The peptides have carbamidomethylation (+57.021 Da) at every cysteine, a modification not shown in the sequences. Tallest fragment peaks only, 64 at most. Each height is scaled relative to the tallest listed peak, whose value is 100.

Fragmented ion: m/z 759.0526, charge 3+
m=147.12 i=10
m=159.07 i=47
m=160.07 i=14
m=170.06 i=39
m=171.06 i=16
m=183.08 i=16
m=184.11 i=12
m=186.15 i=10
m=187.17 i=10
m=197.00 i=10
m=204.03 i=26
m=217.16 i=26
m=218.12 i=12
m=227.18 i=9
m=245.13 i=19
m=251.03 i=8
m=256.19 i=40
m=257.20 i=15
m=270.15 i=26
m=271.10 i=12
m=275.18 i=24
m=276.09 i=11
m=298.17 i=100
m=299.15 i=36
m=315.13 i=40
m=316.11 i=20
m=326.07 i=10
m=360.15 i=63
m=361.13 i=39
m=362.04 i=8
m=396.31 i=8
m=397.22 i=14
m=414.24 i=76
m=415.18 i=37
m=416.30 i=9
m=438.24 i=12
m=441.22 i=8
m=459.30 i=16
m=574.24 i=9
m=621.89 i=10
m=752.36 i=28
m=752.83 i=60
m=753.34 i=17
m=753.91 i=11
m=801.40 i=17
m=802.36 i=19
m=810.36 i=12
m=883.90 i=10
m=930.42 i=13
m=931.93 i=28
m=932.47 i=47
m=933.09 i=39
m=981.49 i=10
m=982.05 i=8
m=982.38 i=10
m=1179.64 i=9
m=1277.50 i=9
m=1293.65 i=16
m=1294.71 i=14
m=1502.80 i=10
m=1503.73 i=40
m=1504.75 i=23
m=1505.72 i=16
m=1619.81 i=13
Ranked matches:
1) WKVPFDPLDTFKSEFYAGK, 99%
PTMs: none
Chemical formula: C111H155N23O29
Cleavages seen: 9 of 18
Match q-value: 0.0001
Protein match: Serine protease inhibitor A3N (Serpina3n, Q91WP6)
Protein's organism: Mus musculus
Neutral mass: 2274.136 Da
Order taken from the database: W1-K2, F5-D6, P7-K12, S13-F15
Peak labels: 147.12 y1, 204.03 y2, 275.18 y3, 438.24 y4, 801.40 y7, 1502.80 y13, 752.36 y13^2, 931.93 y16^2, 315.13 b2, 414.24 b3, 256.19 b4^2, 186.15 y2-H2O, 187.17 y2-NH3, 298.17 b2-NH3, 396.31 b3-H2O, 397.22 b3-NH3, 159.07 imm(W)

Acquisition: Biological source: Mus musculus. Protease used: trypsin. Fragment masses are of low resolution, good to about 0.5 m/z.